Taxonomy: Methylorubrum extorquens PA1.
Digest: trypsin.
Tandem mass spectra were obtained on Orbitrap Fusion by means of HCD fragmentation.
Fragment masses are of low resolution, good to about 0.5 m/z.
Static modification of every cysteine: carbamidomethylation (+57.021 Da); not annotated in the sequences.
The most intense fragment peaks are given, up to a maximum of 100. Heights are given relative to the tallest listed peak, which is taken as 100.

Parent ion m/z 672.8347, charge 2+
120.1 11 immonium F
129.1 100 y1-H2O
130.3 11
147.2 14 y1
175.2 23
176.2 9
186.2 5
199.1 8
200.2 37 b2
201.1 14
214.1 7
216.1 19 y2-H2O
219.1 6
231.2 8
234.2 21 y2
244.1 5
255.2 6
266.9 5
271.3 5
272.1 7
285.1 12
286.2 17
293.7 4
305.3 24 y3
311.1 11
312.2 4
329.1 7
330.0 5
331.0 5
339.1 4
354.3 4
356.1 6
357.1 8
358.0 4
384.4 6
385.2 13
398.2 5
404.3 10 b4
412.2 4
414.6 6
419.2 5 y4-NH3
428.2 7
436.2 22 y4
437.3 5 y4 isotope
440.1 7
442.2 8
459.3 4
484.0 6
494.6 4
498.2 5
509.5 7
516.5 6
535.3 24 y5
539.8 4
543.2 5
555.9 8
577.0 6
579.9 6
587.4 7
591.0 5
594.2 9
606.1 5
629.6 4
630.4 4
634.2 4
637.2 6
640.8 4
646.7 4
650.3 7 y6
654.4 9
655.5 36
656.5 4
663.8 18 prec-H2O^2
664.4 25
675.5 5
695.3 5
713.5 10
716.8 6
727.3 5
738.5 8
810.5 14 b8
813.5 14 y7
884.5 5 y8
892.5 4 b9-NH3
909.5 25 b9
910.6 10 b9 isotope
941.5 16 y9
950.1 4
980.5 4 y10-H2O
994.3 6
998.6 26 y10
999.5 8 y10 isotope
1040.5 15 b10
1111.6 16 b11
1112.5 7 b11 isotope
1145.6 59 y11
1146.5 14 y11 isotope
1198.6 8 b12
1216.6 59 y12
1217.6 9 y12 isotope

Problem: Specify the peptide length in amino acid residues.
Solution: Peptide length = 13 residues.

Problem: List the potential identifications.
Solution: KAFGGAYDVMASK
Probability correct: 99%

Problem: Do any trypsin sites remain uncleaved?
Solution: 1, C-terminal to K1.

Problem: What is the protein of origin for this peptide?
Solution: Propionyl-CoA carboxylase beta chain (pccB, A0A2N9AH25), residues 400 to 412; it is shared, with other genes numbering 1.

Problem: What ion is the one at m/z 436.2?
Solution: At m/z 436.2 the ion is y4, which denotes the last 4 residues (MASK), charge 1+.

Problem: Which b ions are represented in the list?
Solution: b2, b4, b8, b9, b10, b11 and b12.